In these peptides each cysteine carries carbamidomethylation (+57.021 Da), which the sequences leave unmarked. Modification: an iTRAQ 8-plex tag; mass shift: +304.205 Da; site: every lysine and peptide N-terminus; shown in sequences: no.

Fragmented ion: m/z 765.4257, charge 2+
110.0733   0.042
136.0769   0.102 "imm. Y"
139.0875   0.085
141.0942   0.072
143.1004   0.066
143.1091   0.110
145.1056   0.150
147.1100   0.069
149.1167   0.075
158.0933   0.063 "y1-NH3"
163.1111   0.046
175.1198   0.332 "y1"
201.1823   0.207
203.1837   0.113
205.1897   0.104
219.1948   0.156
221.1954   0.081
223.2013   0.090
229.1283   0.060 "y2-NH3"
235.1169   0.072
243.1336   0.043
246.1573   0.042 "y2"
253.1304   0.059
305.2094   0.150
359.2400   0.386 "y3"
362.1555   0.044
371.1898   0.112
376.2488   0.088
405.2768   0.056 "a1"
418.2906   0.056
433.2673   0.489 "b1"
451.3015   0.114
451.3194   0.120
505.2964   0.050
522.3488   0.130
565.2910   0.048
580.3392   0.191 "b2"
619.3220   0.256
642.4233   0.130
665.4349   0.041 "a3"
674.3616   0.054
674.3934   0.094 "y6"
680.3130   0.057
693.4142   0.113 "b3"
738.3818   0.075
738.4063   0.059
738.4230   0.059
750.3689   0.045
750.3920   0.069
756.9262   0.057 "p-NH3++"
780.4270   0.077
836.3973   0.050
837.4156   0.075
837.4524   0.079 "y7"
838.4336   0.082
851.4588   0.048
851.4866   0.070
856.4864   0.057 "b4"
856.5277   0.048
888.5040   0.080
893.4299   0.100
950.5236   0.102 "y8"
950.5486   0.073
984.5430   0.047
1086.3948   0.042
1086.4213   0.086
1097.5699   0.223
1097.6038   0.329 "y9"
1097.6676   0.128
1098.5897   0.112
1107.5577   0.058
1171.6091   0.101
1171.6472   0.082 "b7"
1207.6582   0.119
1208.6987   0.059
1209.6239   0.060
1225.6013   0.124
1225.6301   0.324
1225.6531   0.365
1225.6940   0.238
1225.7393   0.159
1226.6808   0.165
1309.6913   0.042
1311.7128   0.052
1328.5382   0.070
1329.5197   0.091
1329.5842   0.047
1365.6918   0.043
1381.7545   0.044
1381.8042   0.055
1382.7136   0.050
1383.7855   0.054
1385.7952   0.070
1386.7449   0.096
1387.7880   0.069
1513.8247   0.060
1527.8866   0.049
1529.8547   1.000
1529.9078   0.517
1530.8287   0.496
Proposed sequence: QFIYSLDLAR [99%]
PTMs: only the fixed ones
Chemical formula: C64[13C]7H112N17[15N]O19
Cleavages seen: 7 of 9
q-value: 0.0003
Protein: GDP-L-fucose synthase (GFUS, A0ABI7VUK0)
Protein positions: 222-231
Taxon: Felis catus
Observed mass: 1528.837 Da

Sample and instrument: The biological material was derived from Felis catus. Recorded for this sample: time: 7 days post-infection. Enzymatic digestion was performed using trypsin. The instrument used was TripleTOF 5600.